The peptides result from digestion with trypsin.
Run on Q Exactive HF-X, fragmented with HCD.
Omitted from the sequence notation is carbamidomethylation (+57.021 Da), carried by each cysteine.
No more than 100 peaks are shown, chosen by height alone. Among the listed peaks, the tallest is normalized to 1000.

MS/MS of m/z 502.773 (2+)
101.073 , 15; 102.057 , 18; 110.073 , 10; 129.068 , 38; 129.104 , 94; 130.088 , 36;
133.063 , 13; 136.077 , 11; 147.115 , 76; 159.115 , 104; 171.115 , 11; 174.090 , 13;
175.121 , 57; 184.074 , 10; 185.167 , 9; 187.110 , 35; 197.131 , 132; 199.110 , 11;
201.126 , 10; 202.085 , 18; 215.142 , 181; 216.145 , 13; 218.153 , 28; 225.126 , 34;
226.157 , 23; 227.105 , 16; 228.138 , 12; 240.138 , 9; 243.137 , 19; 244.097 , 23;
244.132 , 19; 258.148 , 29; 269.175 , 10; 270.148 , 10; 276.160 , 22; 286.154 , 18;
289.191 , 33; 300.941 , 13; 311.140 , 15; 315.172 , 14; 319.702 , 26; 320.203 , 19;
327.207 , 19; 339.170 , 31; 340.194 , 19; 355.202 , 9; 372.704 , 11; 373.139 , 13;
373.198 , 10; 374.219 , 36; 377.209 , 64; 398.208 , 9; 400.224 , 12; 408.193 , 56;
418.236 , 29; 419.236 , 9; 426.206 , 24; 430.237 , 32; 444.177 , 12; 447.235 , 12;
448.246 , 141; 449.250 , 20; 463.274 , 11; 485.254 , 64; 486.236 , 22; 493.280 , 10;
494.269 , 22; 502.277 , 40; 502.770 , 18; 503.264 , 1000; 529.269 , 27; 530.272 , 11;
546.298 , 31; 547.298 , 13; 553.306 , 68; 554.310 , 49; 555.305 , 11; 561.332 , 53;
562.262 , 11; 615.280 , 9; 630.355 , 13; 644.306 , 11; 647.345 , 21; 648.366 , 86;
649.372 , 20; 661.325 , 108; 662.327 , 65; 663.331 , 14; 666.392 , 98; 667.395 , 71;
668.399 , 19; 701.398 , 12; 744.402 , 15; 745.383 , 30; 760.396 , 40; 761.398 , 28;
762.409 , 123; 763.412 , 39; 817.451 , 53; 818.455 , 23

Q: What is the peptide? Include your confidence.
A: EINSIATEK
Probability: 99%
Alternatives: -

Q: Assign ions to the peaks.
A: a2 = 215.142, y4 = 448.246, y7 = 762.409, y1-H2O = 129.104, y6 = 648.366, y1 = 147.115, y3 = 377.209, y5 = 561.332, y7 isotope = 763.412, y1-NH3 = 130.088, b2-H2O = 225.126, y4-H2O = 430.237, b3-H2O = 339.170, y7-NH3 = 745.383, y2-H2O = 258.148, b4-H2O = 426.206, y2 = 276.160, y4 isotope = 449.250, y6 isotope = 649.372, b2 = 243.137, a1 = 102.057, precursor^2+ = 502.770, y7-H2O = 744.402, INS internal = 315.172, a2 isotope = 216.145, y6-H2O = 630.355, y7-H2O^2+ = 372.704, y7-NH3^2+ = 373.198

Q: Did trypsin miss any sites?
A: The peptide contains none.